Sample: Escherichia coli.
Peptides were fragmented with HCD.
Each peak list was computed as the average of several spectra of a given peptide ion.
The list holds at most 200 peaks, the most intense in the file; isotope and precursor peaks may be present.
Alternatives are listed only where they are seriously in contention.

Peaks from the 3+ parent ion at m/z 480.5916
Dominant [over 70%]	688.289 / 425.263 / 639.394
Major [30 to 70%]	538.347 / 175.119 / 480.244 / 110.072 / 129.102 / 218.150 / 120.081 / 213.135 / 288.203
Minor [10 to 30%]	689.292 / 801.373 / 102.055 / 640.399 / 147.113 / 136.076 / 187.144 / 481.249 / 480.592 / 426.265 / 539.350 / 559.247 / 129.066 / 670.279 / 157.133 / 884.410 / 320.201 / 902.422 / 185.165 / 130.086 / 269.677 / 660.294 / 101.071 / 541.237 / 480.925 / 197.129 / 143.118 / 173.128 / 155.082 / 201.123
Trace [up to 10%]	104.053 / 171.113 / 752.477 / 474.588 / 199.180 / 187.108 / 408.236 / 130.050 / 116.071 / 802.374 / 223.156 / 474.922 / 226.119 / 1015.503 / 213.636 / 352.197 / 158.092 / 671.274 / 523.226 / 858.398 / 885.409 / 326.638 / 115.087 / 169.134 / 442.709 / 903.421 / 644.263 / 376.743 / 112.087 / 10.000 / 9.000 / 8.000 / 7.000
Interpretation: EDRGTEITLHLR (99%)
Modified residues: none; Calculated mass: 1438.7528 Da; Matched intensity: 64%; Taxon: Escherichia coli
Labelled peaks:
688.289 → b6
425.263 → y3
639.394 → y5
538.347 → y4
175.119 → y1
110.072 → imm H
213.135 → y3 2+
288.203 → y2
689.292 → b6 isotope
801.373 → b7
102.055 → a1
640.399 → y5 isotope
480.592 → p 3+
426.265 → y3 isotope
539.350 → y4 isotope
559.247 → b5
670.279 → b6-H2O
884.410 → b8-H2O
320.201 → y5 2+
902.422 → b8
269.677 → y4 2+
660.294 → a6
541.237 → b5-H2O
480.925 → p 3+ isotope
752.477 → y6
474.588 → p-H2O 3+
408.236 → y3-NH3
802.374 → b7 isotope
474.922 → p-H2O 3+ isotope
1015.503 → b9
213.636 → y3 2+ isotope
352.197 → internal TLH
158.092 → y1-NH3
671.274 → b6-H2O isotope
885.409 → b8-H2O isotope
442.709 → b8-H2O 2+
903.421 → b8 isotope
376.743 → y6 2+
112.087 → imm R-NH3